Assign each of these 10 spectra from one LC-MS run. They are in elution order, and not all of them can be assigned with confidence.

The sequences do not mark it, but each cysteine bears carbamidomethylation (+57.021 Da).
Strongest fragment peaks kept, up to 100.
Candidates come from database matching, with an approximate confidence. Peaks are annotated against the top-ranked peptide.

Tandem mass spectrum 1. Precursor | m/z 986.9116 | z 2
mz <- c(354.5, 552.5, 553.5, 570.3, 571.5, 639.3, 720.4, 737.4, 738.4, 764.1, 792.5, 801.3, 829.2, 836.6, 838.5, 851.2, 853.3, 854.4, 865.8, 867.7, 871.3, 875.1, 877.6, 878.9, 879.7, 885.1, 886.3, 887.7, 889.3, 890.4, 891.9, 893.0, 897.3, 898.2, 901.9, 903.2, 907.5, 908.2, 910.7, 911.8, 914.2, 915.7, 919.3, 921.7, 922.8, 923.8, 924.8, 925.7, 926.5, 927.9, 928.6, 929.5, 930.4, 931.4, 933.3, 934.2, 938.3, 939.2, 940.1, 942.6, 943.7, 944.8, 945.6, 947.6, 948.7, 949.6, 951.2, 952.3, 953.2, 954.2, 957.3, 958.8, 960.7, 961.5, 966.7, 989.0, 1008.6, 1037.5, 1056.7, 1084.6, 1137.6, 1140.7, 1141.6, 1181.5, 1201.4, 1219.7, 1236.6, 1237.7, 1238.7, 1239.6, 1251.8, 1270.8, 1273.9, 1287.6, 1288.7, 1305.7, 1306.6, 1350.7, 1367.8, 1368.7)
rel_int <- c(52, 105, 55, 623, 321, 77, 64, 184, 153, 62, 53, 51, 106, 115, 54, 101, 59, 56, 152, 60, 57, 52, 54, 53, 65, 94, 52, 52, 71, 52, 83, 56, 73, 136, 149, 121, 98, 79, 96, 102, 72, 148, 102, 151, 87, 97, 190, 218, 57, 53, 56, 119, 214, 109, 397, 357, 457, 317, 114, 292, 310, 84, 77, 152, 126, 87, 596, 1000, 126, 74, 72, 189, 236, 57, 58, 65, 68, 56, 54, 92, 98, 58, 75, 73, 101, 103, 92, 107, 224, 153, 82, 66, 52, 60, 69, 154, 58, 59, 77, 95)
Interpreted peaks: 570.3: y5, 938.3: parent-H3PO4²⁺, 1238.7: y11, 737.4: y6, 1305.7: b12-H3PO4, 1239.6: y11 13C, 947.6: y8-H2O, 836.6: y7, 1137.6: b10, 1236.6: b11, 639.3: y6-H3PO4, 1367.8: y12, 1181.5: y10, 1008.6: b9, 720.4: y6-NH3, 867.7: y8-H3PO4, 1350.7: y12-NH3, 1140.7: y11-H3PO4, 1306.6: b12-H3PO4 13C, 792.5: b7
Possible peptides:
  AQENYEGSEEVS(ph)PPQTK, high, 98%

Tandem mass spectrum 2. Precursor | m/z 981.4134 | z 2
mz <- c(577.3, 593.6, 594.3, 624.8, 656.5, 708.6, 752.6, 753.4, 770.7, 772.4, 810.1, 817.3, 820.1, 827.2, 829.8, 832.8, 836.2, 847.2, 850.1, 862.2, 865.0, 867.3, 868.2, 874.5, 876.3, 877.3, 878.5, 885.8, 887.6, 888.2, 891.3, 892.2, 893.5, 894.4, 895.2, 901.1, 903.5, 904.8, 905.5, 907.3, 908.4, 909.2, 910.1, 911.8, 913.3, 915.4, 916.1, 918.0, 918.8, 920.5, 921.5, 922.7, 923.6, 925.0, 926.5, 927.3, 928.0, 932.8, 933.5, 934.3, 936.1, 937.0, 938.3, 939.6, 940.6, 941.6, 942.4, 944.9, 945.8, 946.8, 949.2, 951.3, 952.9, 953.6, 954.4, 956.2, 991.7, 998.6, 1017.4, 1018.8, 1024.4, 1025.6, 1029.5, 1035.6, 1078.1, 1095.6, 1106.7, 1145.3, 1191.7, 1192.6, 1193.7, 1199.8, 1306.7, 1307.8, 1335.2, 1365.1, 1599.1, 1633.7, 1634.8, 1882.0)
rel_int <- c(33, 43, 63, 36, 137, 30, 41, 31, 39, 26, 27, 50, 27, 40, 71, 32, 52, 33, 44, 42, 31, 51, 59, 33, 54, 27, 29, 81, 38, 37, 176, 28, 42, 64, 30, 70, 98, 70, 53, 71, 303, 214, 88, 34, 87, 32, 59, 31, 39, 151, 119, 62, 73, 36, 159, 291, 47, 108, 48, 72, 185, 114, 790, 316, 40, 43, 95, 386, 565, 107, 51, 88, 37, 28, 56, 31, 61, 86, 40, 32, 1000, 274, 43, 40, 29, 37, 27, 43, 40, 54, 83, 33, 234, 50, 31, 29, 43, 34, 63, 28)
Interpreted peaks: 1024.4: y9, 938.3: b10, 927.3: y8, 1025.6: y9 13C, 1306.7: y12, 926.5: y9-H3PO4, 920.5: b10-H2O, 656.5: b7, 932.8: parent-H3PO4²⁺, 1192.6: y11, 1307.8: y12 13C, 1035.6: b11, 1095.6: y10, 1633.7: y15
Possible peptides:
  AGEAPTENPAPPTQQS(ph)SAE, low, 40%
  AGEAPTENPAPPTQQSS(ph)AE, very low, 30%
  AGEAPTENPAPPT(ph)QQSSAE, very low, 20%

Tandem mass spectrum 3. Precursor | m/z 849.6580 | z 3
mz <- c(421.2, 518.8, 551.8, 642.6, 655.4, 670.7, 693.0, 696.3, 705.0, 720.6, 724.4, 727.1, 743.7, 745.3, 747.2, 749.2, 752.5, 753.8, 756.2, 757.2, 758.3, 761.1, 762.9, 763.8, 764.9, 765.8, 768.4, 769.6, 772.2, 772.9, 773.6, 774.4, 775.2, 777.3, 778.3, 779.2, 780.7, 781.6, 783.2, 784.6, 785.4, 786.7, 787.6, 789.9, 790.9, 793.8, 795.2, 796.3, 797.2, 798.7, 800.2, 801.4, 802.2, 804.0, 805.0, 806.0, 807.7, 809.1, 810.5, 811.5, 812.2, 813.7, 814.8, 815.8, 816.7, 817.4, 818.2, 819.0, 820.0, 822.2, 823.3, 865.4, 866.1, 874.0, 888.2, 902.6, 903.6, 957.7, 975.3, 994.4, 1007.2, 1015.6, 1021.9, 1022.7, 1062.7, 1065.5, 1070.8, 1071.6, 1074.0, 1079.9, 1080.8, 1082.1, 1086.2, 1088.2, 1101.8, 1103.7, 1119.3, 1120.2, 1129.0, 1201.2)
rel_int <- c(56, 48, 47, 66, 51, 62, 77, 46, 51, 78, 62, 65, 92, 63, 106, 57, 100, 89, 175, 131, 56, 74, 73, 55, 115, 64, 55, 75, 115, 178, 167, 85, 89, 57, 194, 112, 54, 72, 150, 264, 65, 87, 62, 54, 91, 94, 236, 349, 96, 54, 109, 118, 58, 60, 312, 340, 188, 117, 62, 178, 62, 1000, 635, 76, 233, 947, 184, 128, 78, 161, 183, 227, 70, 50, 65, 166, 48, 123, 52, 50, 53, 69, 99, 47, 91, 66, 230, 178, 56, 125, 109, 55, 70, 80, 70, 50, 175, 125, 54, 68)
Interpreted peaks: 817.4: parent-H3PO4³⁺, 865.4: y13²⁺, 823.3: b12²⁺, 773.6: y6, 902.6: y7, 957.7: y15-H3PO4²⁺, 800.2: b6-H2O, 752.5: y11²⁺, 1088.2: b17-H3PO4²⁺, 693.0: b11-H3PO4²⁺, 1065.5: y8, 421.2: b3, 551.8: b9-H3PO4²⁺
Possible peptides:
  YQEDS(ph)DPERS(ph)DYEEQQLQK, medium, 75%
  YQEDS(ph)DPERSDY(ph)EEQQLQK, very low, 15%
  Y(ph)QEDSDPERS(ph)DYEEQQLQK, very low, 5%

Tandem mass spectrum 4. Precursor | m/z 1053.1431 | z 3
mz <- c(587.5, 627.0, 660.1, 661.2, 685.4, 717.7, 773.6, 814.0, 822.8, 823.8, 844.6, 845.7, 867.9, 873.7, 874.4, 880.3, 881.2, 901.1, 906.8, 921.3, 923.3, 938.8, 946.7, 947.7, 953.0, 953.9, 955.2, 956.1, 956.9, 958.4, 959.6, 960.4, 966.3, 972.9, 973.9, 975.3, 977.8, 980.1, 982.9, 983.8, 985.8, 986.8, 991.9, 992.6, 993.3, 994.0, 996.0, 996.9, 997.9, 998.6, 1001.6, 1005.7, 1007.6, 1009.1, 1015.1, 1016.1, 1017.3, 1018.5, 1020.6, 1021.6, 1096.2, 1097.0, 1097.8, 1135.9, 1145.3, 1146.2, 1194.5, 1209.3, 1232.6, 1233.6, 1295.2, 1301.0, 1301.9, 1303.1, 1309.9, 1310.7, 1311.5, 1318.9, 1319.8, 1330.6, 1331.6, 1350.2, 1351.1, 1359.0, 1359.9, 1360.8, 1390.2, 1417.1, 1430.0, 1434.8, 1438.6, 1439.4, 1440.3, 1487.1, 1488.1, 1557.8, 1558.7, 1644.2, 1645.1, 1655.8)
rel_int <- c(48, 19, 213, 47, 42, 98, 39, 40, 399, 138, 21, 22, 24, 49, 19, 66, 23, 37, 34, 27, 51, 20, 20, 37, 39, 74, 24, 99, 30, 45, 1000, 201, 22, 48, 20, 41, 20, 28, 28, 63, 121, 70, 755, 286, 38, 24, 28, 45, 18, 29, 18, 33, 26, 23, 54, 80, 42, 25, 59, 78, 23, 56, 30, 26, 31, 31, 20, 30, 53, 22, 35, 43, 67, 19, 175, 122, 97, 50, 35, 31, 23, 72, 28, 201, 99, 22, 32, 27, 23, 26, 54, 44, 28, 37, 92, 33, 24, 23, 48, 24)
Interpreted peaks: 959.6: y26³⁺, 991.9: y27³⁺, 822.8: y16²⁺, 660.1: y13²⁺, 1359.0: y25²⁺, 1309.9: y24²⁺ or y25-H3PO4²⁺, 717.7: y14²⁺, 1232.6: b11, 587.5: y5, 1233.6: b11 13C, 844.6: y8
Possible peptides:
  IAPCPSQDSLYS(ph)DPLDSTSAQAGEGVQRK, low, 55%
  IAPCPSQDS(ph)LYSDPLDSTSAQAGEGVQRK, very low, 25%
  IAPCPSQDSLY(ph)SDPLDSTSAQAGEGVQRK, very low, 15%

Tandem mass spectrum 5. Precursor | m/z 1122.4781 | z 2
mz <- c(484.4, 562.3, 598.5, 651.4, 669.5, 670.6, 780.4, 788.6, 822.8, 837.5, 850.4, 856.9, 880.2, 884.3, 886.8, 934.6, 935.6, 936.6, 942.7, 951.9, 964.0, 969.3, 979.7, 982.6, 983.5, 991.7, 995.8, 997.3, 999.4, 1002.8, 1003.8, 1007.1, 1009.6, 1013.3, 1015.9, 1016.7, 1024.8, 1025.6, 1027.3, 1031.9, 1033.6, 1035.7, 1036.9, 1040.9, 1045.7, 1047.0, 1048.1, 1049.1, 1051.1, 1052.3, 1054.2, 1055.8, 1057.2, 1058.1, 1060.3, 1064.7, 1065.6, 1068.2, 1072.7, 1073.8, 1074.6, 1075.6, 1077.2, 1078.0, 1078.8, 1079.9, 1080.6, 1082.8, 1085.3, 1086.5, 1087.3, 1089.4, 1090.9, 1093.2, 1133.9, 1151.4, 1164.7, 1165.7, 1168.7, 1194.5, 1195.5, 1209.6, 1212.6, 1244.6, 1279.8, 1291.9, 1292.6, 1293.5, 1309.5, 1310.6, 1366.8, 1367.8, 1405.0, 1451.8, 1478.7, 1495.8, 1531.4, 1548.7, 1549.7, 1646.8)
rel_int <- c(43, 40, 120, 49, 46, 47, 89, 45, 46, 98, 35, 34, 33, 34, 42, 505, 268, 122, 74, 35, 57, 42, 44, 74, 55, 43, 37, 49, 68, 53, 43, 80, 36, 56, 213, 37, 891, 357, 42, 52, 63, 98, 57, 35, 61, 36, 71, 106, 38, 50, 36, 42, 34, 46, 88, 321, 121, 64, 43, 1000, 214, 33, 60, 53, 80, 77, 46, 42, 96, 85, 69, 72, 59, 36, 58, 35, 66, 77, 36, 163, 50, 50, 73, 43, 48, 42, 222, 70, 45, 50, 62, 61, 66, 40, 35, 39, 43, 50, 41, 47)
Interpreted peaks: 1073.8: parent-H3PO4²⁺, 934.6: y9, 935.6: y9 13C, 598.5: y5, 837.5: y8, 1035.7: y10, 780.4: b6-H3PO4, 1164.7: y11, 1036.9: y10 13C, 1548.7: b14-H3PO4, 1052.3: a8, 1279.8: y12, 669.5: y6, 1309.5: b11-H3PO4, 1549.7: b14-H3PO4 13C, 1495.8: y14, 1478.7: y14-NH3
Possible peptides:
  RES(ph)ES(ph)ESDETPPAAPQLIK, fairly high, 95%

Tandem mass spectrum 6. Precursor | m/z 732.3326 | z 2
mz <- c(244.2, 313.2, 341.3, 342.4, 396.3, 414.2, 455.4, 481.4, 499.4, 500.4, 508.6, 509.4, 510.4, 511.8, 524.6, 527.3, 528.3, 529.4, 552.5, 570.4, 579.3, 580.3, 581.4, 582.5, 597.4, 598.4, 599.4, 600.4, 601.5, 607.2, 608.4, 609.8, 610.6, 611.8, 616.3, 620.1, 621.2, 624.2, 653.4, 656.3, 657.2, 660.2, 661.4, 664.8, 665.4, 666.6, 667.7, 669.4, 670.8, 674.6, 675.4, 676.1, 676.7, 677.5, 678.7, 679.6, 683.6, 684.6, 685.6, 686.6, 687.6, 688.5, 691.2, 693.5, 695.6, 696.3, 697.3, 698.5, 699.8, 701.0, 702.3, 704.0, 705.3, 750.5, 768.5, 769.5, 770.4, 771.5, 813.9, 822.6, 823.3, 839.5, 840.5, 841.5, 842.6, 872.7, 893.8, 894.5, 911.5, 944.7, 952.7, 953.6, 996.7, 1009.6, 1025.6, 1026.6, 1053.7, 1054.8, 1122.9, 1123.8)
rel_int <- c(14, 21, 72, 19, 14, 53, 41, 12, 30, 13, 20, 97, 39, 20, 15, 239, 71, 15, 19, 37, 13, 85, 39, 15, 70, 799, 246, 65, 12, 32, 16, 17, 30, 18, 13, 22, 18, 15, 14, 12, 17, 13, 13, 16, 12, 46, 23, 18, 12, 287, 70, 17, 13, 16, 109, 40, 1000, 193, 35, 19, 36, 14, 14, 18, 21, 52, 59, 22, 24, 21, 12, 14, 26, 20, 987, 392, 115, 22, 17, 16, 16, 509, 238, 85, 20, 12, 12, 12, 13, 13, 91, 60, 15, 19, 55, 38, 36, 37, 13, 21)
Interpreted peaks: 683.6: parent-H3PO4²⁺, 768.5: y7, 598.4: b6-H3PO4, 839.5: y8, 769.5: y7 13C, 599.4: b6-H3PO4 13C, 527.3: b5-H3PO4, 840.5: y8 13C, 952.7: y9, 341.3: y3, 528.3: b5-H3PO4 13C, 597.4: a5, 953.6: y9 13C, 1025.6: b10-H3PO4, 414.2: b4-H3PO4, 696.3: b6, 455.4: y4, 1026.6: b10-H3PO4 13C, 570.4: y5, 607.2: b5-H2O, 313.2: b3-H2O, 608.4: b5-H2O 13C, 911.5: b9-H3PO4
Possible peptides:
  GSWT(ph)LAPTDNPPK, low, 55%
  GS(ph)WTLAPTDNPPK, low, 40%

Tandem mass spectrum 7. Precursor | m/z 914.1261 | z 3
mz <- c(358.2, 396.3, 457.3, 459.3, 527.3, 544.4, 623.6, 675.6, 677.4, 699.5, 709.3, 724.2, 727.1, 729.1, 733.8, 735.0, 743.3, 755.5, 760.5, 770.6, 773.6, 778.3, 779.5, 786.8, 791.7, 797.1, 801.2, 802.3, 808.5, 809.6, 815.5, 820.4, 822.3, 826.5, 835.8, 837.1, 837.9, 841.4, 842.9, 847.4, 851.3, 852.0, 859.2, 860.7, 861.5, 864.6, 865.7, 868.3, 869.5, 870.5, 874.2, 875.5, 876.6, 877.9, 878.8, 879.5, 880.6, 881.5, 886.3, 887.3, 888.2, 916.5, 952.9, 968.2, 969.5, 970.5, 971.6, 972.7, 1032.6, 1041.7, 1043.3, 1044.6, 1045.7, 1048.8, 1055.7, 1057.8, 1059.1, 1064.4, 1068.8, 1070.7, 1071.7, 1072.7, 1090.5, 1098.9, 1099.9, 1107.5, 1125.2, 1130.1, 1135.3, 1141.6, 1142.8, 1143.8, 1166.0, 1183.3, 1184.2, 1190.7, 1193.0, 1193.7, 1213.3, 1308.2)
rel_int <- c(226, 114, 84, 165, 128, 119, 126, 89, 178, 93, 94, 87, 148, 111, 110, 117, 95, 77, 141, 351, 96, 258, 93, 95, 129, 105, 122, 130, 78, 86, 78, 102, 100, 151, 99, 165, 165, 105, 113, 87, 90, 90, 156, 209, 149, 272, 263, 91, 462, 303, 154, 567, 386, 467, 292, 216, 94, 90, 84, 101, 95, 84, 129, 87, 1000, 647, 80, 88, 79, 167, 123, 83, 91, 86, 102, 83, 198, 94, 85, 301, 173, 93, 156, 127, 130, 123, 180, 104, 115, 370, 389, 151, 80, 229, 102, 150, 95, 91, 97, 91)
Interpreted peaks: 969.5: y9, 970.5: y9 13C, 1142.8: b22²⁺, 1141.6: y11, 1070.7: y10, 358.2: y3, 1071.7: y10 13C, 727.1: y14²⁺, 527.3: b6 or y5-NH3, 1107.5: y20²⁺, 544.4: y5, 886.3: b18-H3PO4²⁺ or b17²⁺, 457.3: y4, 808.5: y23-H2O³⁺
Possible peptides:
  LSVGAVS(ph)S(ph)KPTTPTIATPQTVSVPNK, medium, 65%
  LSVGAVS(ph)SKPTT(ph)PTIATPQTVSVPNK, very low, 5%
  LSVGAVS(ph)SKPT(ph)TPTIATPQTVSVPNK, very low, 5%
  other, very low, 25%

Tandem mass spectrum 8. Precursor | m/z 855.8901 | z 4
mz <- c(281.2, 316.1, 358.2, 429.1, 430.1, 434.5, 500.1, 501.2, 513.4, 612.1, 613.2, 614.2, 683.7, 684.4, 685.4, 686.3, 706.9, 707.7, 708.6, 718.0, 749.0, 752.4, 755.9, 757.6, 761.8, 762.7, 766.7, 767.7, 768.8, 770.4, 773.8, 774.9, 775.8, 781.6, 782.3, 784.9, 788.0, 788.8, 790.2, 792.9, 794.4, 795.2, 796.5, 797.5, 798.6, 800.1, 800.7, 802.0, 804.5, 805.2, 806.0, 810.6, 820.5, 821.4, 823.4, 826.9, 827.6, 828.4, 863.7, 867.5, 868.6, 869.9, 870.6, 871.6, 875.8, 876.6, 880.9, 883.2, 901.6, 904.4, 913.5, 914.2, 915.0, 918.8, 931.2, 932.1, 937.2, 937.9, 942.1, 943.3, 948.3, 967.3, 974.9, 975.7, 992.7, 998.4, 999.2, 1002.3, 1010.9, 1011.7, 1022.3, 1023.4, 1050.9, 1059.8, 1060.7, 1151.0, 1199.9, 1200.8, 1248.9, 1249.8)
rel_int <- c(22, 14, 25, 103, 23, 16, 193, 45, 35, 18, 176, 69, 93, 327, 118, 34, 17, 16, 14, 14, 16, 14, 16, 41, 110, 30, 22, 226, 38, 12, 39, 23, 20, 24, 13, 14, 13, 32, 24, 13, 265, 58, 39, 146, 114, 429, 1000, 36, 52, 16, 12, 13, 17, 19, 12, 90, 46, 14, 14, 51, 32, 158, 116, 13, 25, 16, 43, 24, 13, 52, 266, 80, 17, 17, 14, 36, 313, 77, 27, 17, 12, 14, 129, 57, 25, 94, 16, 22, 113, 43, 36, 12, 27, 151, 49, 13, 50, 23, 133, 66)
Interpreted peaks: 800.7: y24³⁺, 684.4: b7, 937.2: b20²⁺, 500.1: b5, 613.2: b6, 1059.8: y21²⁺ or b33-H3PO4³⁺, 797.5: b8, 1248.9: y25²⁺, 685.4: b7 13C, 870.6: b19-H2O²⁺, 1010.9: y20²⁺, 429.1: b4, 998.4: y30³⁺, 614.2: b6 13C, 867.5: y8, 501.2: b5 13C, 932.1: y18²⁺, 513.4: y4, 868.6: y8 13C, 358.2: b3, 430.1: b4 13C
Possible peptides:
  (ac)-ADEAALALQPGGS(ph)PSAAGADREAASS(ph)PAGEPLRK, medium, 70%
  (ac)-ADEAALALQPGGS(ph)PSAAGADREAAS(ph)SPAGEPLRK, very low, 20%

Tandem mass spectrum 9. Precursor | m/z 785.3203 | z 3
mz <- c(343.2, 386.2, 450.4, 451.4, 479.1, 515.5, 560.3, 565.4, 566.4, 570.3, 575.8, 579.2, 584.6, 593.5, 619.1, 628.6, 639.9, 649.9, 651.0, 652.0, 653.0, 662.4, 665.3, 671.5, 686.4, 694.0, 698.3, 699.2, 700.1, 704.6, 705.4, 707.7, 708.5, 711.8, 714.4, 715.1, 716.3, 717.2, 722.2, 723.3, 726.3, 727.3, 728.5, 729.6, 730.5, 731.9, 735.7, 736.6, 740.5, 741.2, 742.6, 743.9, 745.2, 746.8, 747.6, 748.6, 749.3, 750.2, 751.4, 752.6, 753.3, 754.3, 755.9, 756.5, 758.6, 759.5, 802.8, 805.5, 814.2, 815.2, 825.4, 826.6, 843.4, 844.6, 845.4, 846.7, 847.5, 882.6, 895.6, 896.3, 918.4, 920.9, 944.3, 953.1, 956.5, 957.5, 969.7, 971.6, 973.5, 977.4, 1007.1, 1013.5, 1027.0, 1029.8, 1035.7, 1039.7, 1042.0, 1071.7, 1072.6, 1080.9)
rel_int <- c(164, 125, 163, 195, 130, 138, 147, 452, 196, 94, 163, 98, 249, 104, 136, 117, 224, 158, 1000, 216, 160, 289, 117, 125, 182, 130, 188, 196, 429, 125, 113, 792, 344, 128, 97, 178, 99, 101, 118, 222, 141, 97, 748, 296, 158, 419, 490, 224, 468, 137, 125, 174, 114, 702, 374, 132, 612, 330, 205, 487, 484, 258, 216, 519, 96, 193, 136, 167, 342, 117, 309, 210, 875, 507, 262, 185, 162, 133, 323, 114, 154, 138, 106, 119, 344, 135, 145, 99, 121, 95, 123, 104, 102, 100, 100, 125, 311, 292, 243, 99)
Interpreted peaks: 651.0: b12-H3PO4²⁺, 843.4: y6, 707.7: b13-H3PO4²⁺, 728.5: y5, 756.5: b13²⁺, 844.6: y6 13C, 752.6: parent-H3PO4³⁺, 565.4: y4, 700.1: b12²⁺, 956.5: y7, 814.2: b14²⁺, 895.6: b15²⁺, 825.4: b7, 729.6: y5 13C, 1071.7: y8, 662.4: b6, 1072.6: y8 13C, 566.4: y4 13C, 450.4: y3, 957.5: y7 13C, 882.6: b8, 386.2: b4, 953.1: b16²⁺, 593.5: b11-H3PO4²⁺
Possible peptides:
  RSAAEM(ox)YGSS(ph)FDLDYDFQR, low, 55%
  RSAAEM(ox)YGS(ph)SFDLDYDFQR, low, 40%

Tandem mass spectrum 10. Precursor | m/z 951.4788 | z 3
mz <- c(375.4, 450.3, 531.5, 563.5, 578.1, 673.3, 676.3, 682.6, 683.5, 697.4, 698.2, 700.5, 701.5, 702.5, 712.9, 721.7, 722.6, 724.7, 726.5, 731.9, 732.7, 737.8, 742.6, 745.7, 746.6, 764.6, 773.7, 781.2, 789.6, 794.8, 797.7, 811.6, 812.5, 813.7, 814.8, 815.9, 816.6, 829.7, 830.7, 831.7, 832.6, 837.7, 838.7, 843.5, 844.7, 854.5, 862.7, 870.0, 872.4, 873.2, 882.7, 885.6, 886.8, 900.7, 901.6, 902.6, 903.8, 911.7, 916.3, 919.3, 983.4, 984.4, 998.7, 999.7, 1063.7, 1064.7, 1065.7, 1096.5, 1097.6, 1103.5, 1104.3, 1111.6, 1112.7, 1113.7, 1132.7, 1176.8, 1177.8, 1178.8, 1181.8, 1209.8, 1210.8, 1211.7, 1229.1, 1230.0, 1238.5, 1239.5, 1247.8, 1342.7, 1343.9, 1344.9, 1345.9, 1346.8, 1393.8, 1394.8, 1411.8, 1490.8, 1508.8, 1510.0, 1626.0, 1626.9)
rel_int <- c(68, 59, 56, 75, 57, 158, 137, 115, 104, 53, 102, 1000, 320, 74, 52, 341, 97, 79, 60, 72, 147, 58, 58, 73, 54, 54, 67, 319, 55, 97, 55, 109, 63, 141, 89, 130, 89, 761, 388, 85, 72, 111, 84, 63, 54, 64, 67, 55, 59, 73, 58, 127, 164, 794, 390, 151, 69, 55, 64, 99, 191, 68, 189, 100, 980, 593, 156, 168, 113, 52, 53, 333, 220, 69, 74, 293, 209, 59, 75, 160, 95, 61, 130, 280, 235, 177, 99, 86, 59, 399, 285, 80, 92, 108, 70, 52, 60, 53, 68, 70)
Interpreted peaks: 700.5: y6, 1063.7: y9, 900.7: y8, 829.7: y7, 1064.7: y9 13C, 1344.9: y12, 901.6: y8 13C, 830.7: y7 13C, 721.7: y13²⁺, 1111.6: b11-H3PO4, 701.5: y6 13C, 1176.8: y10, 1345.9: y12 13C, 1238.5: y23²⁺, 1177.8: y10 13C, 983.4: b9, 998.7: b10-H3PO4, 1096.5: b10, 886.8: b17-H2O²⁺, 1209.8: b11, 673.3: y12²⁺, 813.7: y15-H2O²⁺, 885.6: b9-H3PO4, 682.6: y6-H2O, 1097.6: b10 13C, 811.6: y7-H2O, 1394.8: b13-NH3, 999.7: b10-H3PO4 13C, 1247.8: y11, 919.3: parent-H3PO4³⁺, 1210.8: b11 13C, 1393.8: b13-H2O, 1411.8: b13, 984.4: b9 13C, 1626.0: y15-H2O, 375.4: y3, 854.5: b8, 726.5: b7, 1508.8: b14, 531.5: b6-H3PO4, 1510.0: b14 13C, 1490.8: b14-H2O
Possible peptides:
  LPS(ph)PPGPQELLDSPPALYAEPLDSLR, high, 98%

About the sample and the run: The sample material stems from Homo sapiens. The study identifies direct substrates of the tyrosine phosphatase SHP2 (PTPN11) by combining three phosphoproteomic experiments in SHP2-knockout HEK293 cells re-expressing wild-type or substrate-trapping (C459S/D425A) SHP2 after EGF stimulation. The experiments are pull-down of the trapping mutant complex, global phosphotyrosine profiling, and an in vitro dephosphorylation assay of vanadate-released trapped substrates. DOK1 pull-downs were used for validation. Experimental condition: strain: HEK293 SHP2 knockout; material: cells; genotype: SHP2 C459S/D425A substrate-trapping mutant; treatment: EGF. For digestion, trypsin was used. For these measurements the instrument was LTQ Orbitrap Velos and fragmentation was done by CID. Expect fragment mass errors of up to 0.5 m/z.